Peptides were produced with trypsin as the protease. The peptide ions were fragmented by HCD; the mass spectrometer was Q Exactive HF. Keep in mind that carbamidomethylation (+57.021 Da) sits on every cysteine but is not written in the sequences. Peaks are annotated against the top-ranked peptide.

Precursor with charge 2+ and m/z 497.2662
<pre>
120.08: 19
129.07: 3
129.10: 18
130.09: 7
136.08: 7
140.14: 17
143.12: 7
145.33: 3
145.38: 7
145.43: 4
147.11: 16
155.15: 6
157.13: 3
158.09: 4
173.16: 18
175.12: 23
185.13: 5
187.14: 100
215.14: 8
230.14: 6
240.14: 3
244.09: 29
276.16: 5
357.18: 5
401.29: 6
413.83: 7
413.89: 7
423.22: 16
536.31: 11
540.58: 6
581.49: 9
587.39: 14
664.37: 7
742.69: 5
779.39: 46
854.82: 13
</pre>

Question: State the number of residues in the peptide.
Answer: It has 9 residues.

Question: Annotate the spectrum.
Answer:
y1 +K	147.11
y2 +E	276.16
y3 +F	423.22
b2 +GA	129.07
b3 +D	244.09
y1-H2O	129.10
y1-NH3	130.09
imm(F)	120.08

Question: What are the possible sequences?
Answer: GADTILFEK [99%]

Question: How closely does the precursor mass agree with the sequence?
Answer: The calculated m/z equals 497.2662; accordingly, the error equals 0.0 ppm.

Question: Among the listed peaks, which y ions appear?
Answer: y1, y2 and y3.